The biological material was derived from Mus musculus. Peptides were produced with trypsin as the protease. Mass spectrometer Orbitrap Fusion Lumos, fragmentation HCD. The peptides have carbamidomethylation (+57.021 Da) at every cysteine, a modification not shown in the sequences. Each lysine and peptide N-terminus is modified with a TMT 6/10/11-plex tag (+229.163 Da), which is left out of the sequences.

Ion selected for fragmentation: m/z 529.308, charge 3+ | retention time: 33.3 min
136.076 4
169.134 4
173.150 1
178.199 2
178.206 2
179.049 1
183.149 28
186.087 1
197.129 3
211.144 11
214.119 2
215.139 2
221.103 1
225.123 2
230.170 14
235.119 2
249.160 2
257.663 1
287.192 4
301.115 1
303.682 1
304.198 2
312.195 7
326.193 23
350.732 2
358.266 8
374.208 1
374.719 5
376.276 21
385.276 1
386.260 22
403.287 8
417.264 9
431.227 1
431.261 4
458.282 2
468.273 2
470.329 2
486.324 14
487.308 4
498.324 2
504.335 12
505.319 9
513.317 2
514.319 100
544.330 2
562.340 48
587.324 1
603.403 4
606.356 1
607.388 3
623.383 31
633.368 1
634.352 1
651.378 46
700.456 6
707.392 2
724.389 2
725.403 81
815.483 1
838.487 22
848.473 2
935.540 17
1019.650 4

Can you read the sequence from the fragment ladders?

Charge 3+ and m/z 529.308 put the neutral mass of the precursor at 1584.902 Da.

y series from the C-terminal end, starting value H2O + H+ (19.018):
y1 376.276: +357.258 = K(+229.16)
y2 505.319: +129.043 = E
y3 562.340: +57.021 = G
y4 725.403: +163.063 = Y
y5 838.487: +113.084 = L/I
y6 935.540: +97.053 = P
Whole peptide (MH+) minus the last y ion: 650.37 = a stretch that the mass alone does not identify

b series (read from the N-terminus; start 1.007, a proton):
b1 287.192: +286.185 = G with the terminal +229.16
b2 386.260: +99.068 = V
b3 514.319: +128.059 = Q
b4 651.378: +137.059 = H

Answer: the peptide is GVQHPLYGEK, with calculated mass 1584.903 Da. Telling L from I takes more than these masses.

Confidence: 0.99
Fragment annotation: 514.32 is b3 | 725.40 is y4 | 562.34 is y3 | 651.38 is b4 | 623.38 is a4 | 183.15 is int. PL-CO | 326.19 is b4 2+ | 386.26 is b2 | 838.49 is y5 | 376.28 is y1 | 935.54 is y6 | 486.32 is a3 | 230.17 is tag ion | 211.14 is int. PL | 505.32 is y2 | 358.27 is a2 | 374.72 is b5 2+ | 431.26 is b6 2+ | 136.08 is immonium Y | 287.19 is b1 | 487.31 is y2-H2O | 235.12 is int. HP | 468.27 is y6 2+ | 707.39 is y4-H2O | 544.33 is y3-H2O | 634.35 is b4-NH3 | 374.21 is int. PLY | 431.23 is int. PLYG | 633.37 is b4-H2O